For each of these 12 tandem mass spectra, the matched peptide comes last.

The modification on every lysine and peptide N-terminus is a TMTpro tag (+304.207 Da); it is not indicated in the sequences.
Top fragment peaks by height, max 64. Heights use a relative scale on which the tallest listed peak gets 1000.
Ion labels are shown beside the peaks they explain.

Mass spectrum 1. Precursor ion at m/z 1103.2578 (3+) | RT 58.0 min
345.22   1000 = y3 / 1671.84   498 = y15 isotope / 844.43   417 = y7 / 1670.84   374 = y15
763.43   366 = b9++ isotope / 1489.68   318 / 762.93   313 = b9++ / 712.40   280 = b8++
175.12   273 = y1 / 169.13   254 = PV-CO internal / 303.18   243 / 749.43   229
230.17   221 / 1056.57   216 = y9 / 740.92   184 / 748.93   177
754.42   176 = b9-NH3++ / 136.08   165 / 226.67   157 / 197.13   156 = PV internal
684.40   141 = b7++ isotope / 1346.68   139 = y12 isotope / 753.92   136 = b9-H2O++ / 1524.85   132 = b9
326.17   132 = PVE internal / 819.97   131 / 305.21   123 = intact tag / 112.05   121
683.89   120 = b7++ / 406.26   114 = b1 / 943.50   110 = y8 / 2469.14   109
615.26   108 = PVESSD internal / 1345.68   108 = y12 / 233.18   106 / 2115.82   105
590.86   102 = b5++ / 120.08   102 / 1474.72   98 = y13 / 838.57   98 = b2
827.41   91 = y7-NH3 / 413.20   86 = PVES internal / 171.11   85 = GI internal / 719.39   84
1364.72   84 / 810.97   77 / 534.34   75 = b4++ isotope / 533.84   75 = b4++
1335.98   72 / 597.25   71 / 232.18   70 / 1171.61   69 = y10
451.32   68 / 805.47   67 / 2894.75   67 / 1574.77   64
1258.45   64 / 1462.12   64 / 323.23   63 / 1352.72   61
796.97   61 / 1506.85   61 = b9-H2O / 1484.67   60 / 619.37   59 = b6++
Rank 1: TKVENGEGTIPVESSDIVPTWDGIR (high, 99%)
Backbone bonds with an ion: 17 of 24 | Protein: Double-stranded RNA-specific adenosine deaminase (ADAR, P55265)

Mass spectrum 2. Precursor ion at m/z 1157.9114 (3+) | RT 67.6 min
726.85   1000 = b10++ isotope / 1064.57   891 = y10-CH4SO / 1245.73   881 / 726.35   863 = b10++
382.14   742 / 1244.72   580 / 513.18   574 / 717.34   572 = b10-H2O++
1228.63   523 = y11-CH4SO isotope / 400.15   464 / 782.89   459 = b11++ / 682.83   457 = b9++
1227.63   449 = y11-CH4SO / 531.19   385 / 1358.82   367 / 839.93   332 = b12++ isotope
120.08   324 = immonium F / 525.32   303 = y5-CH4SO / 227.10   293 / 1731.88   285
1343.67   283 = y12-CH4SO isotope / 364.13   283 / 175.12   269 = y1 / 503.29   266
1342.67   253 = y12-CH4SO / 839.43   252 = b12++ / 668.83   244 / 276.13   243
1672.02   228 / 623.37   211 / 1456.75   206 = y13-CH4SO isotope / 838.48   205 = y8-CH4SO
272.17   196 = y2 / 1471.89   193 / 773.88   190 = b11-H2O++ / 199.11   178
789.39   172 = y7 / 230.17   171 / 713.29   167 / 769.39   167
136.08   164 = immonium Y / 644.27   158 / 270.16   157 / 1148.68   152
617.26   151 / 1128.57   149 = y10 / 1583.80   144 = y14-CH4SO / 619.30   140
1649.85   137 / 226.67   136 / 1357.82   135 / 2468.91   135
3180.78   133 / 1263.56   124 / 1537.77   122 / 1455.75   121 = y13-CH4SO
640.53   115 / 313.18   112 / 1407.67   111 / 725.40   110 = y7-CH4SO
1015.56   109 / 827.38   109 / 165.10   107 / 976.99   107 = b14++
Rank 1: QRDSEMGQQSLLFQIDYPEIAEGIM[+15.9949]PR (fairly high, 90%)
Backbone bonds with an ion: 9 of 26 | Protein: Splicing factor 3A subunit 2 (SF3A2, Q15428)

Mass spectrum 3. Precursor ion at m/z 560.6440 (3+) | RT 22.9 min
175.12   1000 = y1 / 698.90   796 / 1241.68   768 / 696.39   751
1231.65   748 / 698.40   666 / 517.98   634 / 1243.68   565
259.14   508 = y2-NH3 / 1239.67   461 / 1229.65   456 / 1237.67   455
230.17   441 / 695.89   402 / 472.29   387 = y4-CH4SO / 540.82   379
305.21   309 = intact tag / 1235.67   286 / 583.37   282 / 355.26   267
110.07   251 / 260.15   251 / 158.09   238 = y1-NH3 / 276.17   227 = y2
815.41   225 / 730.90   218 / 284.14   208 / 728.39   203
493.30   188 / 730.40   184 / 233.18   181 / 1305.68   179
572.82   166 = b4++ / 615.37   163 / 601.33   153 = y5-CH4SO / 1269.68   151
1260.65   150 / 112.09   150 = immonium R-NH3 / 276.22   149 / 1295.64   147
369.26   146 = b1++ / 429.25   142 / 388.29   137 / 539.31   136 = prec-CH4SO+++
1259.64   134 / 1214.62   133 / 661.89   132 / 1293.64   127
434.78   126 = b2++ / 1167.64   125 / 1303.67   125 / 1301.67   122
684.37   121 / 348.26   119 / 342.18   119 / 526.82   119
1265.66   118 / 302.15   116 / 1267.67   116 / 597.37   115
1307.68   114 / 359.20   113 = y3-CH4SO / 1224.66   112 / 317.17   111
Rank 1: KMM[+15.9949]EIM[+15.9949]TR (fairly high, 85%) or KM[+15.9949]MEIM[+15.9949]TR (very low, 5%)
Backbone bonds with an ion: 5 of 7 | Protein: Small ribosomal subunit protein eS1 (RPS3A, P61247)

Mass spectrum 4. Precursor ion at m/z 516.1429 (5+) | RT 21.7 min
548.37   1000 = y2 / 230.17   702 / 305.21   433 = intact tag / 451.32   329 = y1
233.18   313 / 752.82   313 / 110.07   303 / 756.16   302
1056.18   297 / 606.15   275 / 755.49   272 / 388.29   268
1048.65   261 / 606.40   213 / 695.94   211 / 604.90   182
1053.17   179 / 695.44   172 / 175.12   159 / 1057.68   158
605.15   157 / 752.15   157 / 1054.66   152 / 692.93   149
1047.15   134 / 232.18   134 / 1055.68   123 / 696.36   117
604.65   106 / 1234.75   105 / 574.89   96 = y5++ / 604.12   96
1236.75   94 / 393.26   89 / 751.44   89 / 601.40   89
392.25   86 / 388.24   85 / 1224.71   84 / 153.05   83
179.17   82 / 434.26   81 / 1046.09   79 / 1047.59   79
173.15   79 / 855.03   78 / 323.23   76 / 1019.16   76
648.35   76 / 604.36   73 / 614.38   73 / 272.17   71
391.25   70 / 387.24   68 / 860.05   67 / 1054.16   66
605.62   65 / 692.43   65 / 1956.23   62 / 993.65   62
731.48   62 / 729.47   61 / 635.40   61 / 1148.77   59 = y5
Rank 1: KATKSPAKPK (fairly high, 90%)
Backbone bonds with an ion: 3 of 9 | Protein: Histone H1.5 (H1-5, P16401)

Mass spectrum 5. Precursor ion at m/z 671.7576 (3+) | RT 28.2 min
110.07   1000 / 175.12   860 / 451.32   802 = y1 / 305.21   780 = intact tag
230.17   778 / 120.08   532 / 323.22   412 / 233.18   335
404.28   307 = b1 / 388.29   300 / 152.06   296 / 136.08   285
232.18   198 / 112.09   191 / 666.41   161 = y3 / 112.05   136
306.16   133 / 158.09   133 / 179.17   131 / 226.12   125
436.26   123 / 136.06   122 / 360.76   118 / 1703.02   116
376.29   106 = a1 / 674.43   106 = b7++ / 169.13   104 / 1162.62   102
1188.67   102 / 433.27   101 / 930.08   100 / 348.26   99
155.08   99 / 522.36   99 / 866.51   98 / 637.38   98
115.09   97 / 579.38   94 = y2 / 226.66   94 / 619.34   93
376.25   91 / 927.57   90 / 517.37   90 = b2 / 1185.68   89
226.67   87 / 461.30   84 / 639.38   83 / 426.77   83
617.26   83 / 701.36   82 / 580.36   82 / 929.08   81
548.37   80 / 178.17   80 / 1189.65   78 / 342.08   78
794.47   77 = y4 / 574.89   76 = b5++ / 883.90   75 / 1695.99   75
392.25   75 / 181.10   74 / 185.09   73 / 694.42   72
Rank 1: VLKAQAQSQK (high, 99%)
Backbone bonds with an ion: 7 of 9 | Protein: Large ribosomal subunit protein eL34 (RPL34, P49207)

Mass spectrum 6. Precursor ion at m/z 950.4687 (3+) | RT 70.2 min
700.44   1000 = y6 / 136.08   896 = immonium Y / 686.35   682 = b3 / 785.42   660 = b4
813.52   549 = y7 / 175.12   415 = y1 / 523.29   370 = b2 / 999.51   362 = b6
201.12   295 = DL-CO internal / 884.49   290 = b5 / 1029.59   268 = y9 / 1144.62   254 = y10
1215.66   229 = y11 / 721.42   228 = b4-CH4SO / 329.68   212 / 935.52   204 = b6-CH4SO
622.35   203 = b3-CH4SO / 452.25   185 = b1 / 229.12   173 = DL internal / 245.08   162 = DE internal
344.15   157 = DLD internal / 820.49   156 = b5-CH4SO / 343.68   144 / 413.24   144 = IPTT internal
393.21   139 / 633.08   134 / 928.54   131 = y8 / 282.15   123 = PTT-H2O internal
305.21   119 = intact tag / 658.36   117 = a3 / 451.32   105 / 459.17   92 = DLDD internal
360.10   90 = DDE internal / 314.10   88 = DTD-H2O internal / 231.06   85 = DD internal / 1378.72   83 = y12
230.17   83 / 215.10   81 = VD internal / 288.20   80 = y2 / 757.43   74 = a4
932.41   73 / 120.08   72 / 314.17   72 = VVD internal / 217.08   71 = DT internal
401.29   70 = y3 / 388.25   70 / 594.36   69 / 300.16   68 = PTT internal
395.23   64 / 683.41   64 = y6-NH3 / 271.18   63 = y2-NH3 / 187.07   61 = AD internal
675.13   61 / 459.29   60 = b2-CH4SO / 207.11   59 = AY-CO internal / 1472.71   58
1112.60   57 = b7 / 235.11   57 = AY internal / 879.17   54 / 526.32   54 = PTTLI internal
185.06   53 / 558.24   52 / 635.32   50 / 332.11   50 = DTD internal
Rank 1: M[+15.9949]AYVVDLDDEYADTDIPTTLIR (high, 99%)
Backbone bonds with an ion: 17 of 21 | Protein: Protein Red (IK, Q13123)

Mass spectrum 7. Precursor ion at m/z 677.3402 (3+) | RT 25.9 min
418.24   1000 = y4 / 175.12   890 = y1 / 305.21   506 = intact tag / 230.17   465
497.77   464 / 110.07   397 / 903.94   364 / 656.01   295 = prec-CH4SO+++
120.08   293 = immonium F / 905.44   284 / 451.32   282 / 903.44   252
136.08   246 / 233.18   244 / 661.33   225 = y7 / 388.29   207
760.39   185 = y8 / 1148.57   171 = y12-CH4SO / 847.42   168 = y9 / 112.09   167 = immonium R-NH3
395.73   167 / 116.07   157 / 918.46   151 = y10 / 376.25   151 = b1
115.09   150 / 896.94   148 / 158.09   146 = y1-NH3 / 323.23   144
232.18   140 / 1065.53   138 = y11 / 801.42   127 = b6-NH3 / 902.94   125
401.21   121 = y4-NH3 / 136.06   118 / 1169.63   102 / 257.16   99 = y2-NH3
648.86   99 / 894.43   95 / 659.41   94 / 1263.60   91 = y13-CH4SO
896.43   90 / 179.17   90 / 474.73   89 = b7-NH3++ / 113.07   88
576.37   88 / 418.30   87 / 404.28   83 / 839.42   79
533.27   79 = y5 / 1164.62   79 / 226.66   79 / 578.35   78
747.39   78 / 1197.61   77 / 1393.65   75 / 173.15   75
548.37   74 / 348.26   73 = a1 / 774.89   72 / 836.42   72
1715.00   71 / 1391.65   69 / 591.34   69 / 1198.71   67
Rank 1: AGGGRDM[+15.9949]FASVGADGSVR (high, 99%)
Backbone bonds with an ion: 9 of 17 | Protein: DDB1- and CUL4-associated factor 7 (DCAF7, P61962)

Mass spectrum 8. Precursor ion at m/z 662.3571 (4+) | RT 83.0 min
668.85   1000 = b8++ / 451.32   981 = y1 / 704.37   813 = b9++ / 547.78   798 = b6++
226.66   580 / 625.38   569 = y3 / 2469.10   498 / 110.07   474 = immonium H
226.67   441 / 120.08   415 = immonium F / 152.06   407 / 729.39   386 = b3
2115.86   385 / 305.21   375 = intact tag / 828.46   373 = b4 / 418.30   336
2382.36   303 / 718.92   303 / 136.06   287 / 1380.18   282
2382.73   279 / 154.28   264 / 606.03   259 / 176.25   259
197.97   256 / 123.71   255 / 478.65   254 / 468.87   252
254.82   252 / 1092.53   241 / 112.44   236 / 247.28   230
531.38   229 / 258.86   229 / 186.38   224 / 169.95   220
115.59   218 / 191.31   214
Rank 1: YFNVHELEALLQEMSSK (fairly high, 90%)
Backbone bonds with an ion: 7 of 16 | Protein: Transport and Golgi organization protein 1 homolog (MIA3, Q5JRA6)

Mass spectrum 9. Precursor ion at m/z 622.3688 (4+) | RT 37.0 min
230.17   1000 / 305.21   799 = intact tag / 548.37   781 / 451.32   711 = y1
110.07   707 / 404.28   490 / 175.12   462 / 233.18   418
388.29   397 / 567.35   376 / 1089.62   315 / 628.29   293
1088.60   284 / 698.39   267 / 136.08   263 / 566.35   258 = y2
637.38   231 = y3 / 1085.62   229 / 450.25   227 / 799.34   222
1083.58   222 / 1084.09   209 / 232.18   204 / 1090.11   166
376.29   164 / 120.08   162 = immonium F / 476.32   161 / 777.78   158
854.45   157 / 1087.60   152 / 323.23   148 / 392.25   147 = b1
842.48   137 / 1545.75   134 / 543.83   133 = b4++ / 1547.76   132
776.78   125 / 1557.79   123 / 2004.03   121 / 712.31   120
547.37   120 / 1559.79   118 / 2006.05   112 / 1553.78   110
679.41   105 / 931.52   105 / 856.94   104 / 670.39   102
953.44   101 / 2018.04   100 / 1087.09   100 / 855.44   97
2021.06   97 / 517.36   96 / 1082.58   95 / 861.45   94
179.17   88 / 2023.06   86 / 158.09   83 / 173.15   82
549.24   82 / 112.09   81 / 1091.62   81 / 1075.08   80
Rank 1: SKFDEMAKADK (fairly high, 90%)
Backbone bonds with an ion: 5 of 10 | Protein: High mobility group protein B3 (HMGB3, O15347)

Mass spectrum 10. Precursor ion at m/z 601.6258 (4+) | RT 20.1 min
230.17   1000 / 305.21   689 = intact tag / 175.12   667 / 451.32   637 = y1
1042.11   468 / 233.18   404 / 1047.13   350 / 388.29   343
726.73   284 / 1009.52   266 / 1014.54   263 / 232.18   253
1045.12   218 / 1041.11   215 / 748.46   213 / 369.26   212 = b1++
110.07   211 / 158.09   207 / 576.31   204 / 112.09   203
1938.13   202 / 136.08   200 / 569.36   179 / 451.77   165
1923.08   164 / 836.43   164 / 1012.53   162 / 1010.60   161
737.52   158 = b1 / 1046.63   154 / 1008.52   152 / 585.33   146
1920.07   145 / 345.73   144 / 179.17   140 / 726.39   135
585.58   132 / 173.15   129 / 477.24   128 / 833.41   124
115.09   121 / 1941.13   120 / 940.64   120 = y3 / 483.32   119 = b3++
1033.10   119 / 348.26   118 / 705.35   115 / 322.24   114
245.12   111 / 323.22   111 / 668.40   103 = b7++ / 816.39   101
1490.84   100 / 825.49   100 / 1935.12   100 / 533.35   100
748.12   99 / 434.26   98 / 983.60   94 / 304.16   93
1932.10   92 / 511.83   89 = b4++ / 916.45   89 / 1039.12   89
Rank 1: KVEGAQNQGKK (fairly high, 90%)
Backbone bonds with an ion: 6 of 10 | Protein: Ribosome-binding protein 1 (RRBP1, Q9P2E9)

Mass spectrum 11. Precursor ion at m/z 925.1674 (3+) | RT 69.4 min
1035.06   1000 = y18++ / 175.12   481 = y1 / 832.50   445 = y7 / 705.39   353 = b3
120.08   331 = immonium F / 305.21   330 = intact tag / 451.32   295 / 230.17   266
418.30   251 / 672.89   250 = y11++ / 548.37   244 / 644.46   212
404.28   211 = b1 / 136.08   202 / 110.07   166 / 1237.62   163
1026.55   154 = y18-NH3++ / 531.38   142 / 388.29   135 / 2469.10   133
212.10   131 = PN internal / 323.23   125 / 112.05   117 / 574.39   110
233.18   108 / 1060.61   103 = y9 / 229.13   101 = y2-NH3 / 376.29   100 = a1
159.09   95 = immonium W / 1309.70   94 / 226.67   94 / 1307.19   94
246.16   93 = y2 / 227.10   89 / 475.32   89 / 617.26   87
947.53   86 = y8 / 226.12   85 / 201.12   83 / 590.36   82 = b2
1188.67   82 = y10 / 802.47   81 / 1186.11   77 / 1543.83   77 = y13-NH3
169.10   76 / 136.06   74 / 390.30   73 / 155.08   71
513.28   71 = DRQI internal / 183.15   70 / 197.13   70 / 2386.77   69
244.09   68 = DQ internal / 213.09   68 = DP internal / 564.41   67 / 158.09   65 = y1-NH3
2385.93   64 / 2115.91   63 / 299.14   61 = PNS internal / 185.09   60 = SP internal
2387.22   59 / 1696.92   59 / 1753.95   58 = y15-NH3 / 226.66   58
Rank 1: VWDPNSPLTDRQIDQFLVVAR (high, 99%)
Backbone bonds with an ion: 10 of 20 | Protein: Metastasis-associated protein MTA3 (MTA3, Q9BTC8)

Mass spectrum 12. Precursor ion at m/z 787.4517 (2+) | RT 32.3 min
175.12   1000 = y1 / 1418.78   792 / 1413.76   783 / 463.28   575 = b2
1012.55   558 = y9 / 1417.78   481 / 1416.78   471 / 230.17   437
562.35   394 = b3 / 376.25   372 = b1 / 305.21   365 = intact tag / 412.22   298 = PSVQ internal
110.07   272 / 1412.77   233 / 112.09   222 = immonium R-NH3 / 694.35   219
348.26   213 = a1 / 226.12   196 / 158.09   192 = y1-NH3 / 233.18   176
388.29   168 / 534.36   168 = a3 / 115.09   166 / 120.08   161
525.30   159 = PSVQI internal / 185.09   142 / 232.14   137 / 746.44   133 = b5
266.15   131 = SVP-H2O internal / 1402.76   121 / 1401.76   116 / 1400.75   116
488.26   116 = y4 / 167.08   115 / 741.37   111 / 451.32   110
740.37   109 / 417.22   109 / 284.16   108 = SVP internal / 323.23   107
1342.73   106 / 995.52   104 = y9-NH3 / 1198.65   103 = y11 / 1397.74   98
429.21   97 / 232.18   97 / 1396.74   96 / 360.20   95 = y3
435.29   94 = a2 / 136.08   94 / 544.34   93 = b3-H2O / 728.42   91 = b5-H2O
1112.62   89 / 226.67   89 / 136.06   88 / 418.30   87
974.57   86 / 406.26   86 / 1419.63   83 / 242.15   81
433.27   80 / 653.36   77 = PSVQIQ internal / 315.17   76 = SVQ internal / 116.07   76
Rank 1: ASVPSVQIQGQR (high, 99%)
Backbone bonds with an ion: 7 of 11 | Protein: Transcriptional repressor p66-alpha (GATAD2A, Q86YP4)

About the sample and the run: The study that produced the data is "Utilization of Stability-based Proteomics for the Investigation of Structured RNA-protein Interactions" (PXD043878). The analysed material came from Homo sapiens. Sample conditions: strain: LNCaP; material: nuclear lysate. Proteolytic enzyme: trypsin. Instrument: Orbitrap Exploris 480, HCD.